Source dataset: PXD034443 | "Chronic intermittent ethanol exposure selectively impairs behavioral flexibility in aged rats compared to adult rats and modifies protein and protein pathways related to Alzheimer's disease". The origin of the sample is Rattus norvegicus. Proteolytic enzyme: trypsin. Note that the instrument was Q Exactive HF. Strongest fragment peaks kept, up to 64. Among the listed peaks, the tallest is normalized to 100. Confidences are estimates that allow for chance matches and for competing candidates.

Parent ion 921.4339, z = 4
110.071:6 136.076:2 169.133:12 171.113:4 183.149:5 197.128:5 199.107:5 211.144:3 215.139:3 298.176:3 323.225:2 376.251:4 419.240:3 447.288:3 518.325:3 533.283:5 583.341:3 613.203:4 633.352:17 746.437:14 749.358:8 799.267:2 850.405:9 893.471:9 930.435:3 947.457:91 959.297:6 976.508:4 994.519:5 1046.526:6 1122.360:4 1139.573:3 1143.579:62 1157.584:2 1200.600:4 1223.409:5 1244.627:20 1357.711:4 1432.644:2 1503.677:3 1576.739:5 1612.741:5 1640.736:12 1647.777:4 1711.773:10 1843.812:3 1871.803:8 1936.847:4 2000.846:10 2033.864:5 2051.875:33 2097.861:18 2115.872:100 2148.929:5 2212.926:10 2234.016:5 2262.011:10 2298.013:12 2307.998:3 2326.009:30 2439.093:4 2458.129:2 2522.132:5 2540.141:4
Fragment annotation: 110.07 is imm. H, 136.08 is imm. Y, 169.13 is int. PV-28, 171.11 is int. TP-28, 183.15 is int. PL-28, 197.13 is int. PV, 199.11 is int. TP, 211.14 is int. PL, 215.14 is int. IT, 298.18 is int. TPV, 376.25 is b(1), 419.24 is y(3), 447.29 is b(2), 518.33 is b(3), 533.28 is y(4), 633.35 is b(4), 746.44 is b(5), 749.36 is y(6), 850.41 is y(7), 893.47 is b(6), 930.44 is y(8)-17, 947.46 is y(8), 976.51 is b(7)-18, 994.52 is b(7), 1046.53 is y(9), 1139.57 is b(8)-18, 1143.58 is y(10), 1157.58 is b(8), 1244.63 is y(11), 1357.71 is y(12), 1432.64 is b(10), 1503.68 is b(11), 1576.74 is b(12)-64, 1612.74 is a(12), 1640.74 is b(12), 1647.78 is b(13)-64, 1711.77 is b(13), 1843.81 is a(14), 1871.80 is b(14), 1936.85 is b(15)-64, 2000.85 is b(15), 2051.88 is b(16)-64, 2097.86 is b(16)-18, 2115.87 is b(16), 2148.93 is b(17)-64, 2212.93 is b(17), 2262.01 is b(18)-64, 2298.01 is a(18), 2308.00 is b(18)-18, 2326.01 is b(18), 2439.09 is b(19), 2522.13 is b(20)-18, 2540.14 is b(20)
Rank 1: [TMTpro]-AAADLM[Oxidation]TYC[Carbamidomethyl]DAHAC[Carbamidomethyl]EDPLITPVPTSENPFR (confidence 0.99)
Modifications: a TMTpro tag on the N-terminus, oxidation on M6, carbamidomethylation on C9 and carbamidomethylation on C14; Monoisotopic mass: 3681.7074 Da; Precursor mass error: -0.2 ppm; Intensity explained: 94%; Backbone bonds with an ion: 25 of 29; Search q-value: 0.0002; Residues the ladder does not order: C9-D10, S25-E26, P28-R30